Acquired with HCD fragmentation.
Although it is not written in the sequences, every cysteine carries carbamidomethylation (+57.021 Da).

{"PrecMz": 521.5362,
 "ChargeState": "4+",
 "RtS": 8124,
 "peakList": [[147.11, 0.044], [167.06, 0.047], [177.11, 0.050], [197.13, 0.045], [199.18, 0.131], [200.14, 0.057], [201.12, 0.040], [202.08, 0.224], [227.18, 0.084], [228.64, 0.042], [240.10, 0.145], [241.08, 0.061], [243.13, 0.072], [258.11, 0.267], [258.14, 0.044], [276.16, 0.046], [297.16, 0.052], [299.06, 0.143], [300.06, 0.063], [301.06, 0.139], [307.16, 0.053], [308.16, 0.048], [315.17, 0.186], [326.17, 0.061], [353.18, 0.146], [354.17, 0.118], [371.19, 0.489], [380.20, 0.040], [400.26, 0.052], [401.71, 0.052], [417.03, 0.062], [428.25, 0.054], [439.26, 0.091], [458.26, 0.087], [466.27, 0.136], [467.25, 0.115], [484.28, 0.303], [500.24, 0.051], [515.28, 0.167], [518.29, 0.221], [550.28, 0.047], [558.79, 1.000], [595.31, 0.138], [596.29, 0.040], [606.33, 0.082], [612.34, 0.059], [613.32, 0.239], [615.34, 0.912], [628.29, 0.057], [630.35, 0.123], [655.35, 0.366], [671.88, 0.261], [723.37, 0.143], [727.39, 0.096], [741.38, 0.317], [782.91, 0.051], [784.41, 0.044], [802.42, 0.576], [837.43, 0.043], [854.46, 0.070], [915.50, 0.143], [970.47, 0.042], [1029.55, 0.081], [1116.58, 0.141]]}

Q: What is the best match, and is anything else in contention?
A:
- QEIIEQLLSNIFHKEKN	0.99

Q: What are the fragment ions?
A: y9^2+ 558.79; y10^2+ 615.34; y6 802.42; b3 371.19; y5 655.35; b6 741.38; b4 484.28; b2 258.11; y11^2+ 671.88; b5 613.32; int(SN) 202.08; y4 518.29; int(LSN) 315.17; y8^2+ 515.28; b3-H2O 353.18; b2-H2O 240.10; b6-H2O 723.37; y7 915.50; y9 1116.58; b5-H2O 595.31; b4-H2O 466.27; int(II-CO) 199.18; b3-NH3 354.17; b4-NH3 467.25; y12-NH3^2+ 727.39; y7^2+ 458.26; int(II) 227.18; y10-H2O^2+ 606.33; y8 1029.55; int(EI) 243.13; b7 854.46; b2-NH3 241.08; int(LLSN) 428.25; int(LSN-H2O) 297.16; y6^2+ 401.71; y9-NH3^2+ 550.28; int(KE) 258.14; y6-H2O 784.41; b7-NH3 837.43; b5-NH3 596.29; int(LS) 201.12

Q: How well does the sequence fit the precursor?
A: Since the calculated m/z is 521.5350, the error works out to +2.3 ppm.

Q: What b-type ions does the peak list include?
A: b2, b3, b4, b5, b6 and b7.

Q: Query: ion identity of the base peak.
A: At m/z 558.79 the ion is y9^2+, which denotes the last 9 residues (SNIFHKEKN), charge 2+.